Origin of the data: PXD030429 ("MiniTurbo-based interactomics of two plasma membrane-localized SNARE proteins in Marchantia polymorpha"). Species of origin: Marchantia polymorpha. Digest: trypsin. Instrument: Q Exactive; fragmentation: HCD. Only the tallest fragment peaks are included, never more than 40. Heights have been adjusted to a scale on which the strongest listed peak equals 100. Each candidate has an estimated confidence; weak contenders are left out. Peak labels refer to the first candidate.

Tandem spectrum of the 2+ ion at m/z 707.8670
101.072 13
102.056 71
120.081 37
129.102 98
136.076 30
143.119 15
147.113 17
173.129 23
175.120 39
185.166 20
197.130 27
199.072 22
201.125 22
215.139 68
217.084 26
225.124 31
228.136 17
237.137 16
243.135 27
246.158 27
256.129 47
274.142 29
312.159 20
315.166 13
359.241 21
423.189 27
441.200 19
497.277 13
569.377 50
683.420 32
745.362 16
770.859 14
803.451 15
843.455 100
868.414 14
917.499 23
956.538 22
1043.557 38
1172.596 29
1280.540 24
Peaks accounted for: 175.120 -> y1 | 246.158 -> y2 | 359.241 -> y3 | 569.377 -> y5 | 683.420 -> y6 | 843.455 -> y7 | 956.538 -> y8 | 1043.557 -> y9 | 1172.596 -> y10 | 243.135 -> b2 | 225.124 -> b2-18 | 441.200 -> b4-18 | 102.056 -> a1 | 215.139 -> a2 | 173.129 -> internal SI-28 | 199.072 -> internal ES-18 | 201.125 -> internal SI | 217.084 -> internal ES
Match: ELESIC[+57.0215]NPIIAR
Probability correct: 90%
Elemental formula: C60H103N17O20S; Mass error: -6.5 ppm; Share of listed intensity explained: 55%; Measured neutral mass: 1413.719 Da